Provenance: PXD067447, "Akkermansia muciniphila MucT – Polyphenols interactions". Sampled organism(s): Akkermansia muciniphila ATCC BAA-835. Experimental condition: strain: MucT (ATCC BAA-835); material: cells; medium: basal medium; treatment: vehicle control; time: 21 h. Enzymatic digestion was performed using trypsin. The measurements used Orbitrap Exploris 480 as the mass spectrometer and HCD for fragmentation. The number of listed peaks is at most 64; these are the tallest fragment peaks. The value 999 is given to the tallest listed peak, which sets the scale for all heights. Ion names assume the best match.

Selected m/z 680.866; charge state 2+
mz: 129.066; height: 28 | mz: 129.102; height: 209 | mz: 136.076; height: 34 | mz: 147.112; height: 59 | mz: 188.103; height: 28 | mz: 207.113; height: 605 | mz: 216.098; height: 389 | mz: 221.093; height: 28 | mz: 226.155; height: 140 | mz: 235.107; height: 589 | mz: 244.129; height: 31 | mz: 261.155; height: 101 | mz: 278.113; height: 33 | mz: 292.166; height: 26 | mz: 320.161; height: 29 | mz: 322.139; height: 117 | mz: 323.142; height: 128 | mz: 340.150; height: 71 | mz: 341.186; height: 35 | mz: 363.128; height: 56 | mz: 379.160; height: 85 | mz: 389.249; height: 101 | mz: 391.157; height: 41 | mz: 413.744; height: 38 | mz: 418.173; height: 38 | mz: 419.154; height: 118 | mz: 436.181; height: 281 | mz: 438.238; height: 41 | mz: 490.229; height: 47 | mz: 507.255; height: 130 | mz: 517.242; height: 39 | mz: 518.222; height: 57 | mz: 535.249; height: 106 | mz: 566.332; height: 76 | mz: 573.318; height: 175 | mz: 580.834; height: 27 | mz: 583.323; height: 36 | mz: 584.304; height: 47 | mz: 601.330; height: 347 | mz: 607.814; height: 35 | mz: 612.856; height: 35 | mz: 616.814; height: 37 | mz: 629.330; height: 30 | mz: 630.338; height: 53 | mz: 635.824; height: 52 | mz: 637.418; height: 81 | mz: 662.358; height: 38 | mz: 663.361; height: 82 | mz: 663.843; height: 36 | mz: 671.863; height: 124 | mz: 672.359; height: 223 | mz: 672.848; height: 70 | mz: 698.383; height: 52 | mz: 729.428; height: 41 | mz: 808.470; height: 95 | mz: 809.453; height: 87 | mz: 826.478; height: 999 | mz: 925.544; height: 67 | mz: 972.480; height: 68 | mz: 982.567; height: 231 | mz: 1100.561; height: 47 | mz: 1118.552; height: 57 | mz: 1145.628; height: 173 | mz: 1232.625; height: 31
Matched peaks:
ion	m/z
y1	147.11
y2	261.16
y3	389.25
y5	601.33
y6	729.43
y7	826.48
y7++	413.74
y8	925.54
y9	982.57
y10	1145.63
y10++	573.32
y11++	630.34
b2	216.10
b3	379.16
b4	436.18
b5	535.25
b9	972.48
b10	1100.56
b11++	607.81
y1-H2O	129.10
y2-NH3	244.13
y5-H2O	583.32
y5-NH3	584.30
y7-H2O	808.47
y7-NH3	809.45
b4-H2O	418.17
b4-NH3	419.15
b5-H2O	517.24
b5-NH3	518.22
a2	188.10
a5	507.26
precursor-H2O++	671.86
int YG	221.09
int PK	226.16
int NY	278.11
int YGV	320.16
int PKPDK	566.33
immonium Y	136.08
Possible sequences:
#1 TNYGVPKPDKNK (confidence 0.99)
Theoretical neutral mass: 1359.7147 Da; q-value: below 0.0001; Order taken from the database: P8-D9